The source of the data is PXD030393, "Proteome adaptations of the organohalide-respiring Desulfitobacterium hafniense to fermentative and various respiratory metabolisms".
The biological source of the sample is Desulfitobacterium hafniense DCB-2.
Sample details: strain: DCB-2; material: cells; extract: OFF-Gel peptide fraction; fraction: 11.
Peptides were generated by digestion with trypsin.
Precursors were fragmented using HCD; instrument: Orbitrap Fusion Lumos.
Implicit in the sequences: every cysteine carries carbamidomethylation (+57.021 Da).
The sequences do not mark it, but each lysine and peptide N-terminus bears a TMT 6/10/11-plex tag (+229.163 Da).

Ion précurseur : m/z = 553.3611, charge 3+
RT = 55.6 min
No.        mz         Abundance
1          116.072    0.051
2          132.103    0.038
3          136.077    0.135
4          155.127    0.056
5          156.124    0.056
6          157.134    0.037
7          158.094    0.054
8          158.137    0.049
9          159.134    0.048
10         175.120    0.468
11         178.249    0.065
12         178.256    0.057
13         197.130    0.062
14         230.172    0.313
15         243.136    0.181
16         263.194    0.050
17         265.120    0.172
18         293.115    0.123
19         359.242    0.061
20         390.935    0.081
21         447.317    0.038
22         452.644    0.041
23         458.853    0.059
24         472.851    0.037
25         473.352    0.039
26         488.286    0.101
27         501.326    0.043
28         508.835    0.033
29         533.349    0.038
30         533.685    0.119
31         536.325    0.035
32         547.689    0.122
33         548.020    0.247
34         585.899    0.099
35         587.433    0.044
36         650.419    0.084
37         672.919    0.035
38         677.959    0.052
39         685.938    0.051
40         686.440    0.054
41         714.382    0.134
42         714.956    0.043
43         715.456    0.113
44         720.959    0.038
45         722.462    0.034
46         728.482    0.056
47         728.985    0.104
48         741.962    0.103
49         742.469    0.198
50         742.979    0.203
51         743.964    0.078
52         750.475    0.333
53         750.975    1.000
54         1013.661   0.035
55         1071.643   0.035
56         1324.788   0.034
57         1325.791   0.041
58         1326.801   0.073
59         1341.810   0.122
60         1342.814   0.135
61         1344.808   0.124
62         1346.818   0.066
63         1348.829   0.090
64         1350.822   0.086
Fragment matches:
175.120  y1
359.242  y3
488.286  y4
714.382  y6
1071.643  y7
536.325  y7(2+)
587.433  b1
472.851  b2(2+)
585.899  b4(2+)
650.419  b5(2+)
685.938  b6(2+)
158.094  y1-NH3
547.689  precursor-NH3(3+)
230.172  whole tag
473.352  b2(2+) iso1
686.440  b6(2+) iso1
Rank 1: KKPEQ[Deamidated]ALR (0.99)
PTMs: deamidation on Q5 | Theoretical neutral mass: 1657.0495 Da | Precursor mass error: +7.2 ppm | Matched intensity: 25% | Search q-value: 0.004 | Taxon: Desulfitobacterium hafniense | Order taken from the database: P3-E4